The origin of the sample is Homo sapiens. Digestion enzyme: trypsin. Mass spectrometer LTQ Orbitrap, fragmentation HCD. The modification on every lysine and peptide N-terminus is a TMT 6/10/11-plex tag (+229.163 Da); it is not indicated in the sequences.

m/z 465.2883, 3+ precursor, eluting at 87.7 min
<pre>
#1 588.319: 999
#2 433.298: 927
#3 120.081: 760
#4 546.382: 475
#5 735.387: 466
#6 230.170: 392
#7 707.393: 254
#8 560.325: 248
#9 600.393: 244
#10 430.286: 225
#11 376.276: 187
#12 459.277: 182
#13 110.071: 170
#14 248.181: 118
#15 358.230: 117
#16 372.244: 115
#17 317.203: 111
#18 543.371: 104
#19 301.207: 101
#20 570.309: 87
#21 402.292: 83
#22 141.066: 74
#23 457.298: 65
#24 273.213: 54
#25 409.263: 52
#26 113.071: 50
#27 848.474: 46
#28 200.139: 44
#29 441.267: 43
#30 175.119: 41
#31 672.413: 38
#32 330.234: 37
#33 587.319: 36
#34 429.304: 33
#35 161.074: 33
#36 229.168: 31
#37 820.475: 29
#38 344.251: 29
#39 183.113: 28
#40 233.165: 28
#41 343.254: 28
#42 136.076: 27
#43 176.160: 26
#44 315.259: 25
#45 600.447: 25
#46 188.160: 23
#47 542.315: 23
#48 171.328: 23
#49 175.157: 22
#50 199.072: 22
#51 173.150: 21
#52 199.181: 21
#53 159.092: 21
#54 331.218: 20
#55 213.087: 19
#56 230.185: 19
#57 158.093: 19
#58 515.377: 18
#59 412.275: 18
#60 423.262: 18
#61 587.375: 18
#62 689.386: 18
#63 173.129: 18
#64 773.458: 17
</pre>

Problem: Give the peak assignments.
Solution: 376.276 is y1, 433.298 is y2, 546.382 is y3, 330.234 is y4^2, 301.207 is b1, 372.244 is b2, 459.277 is b3, 588.319 is b4, 735.387 is b5, 848.474 is b6, 441.267 is b3-H2O, 570.309 is b4-H2O, 273.213 is a1, 344.251 is a2, 560.325 is a4, 707.393 is a5, 820.475 is a6, 120.081 is F immonium, 230.170 is whole tag

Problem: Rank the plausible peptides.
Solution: AASEFILGK 99%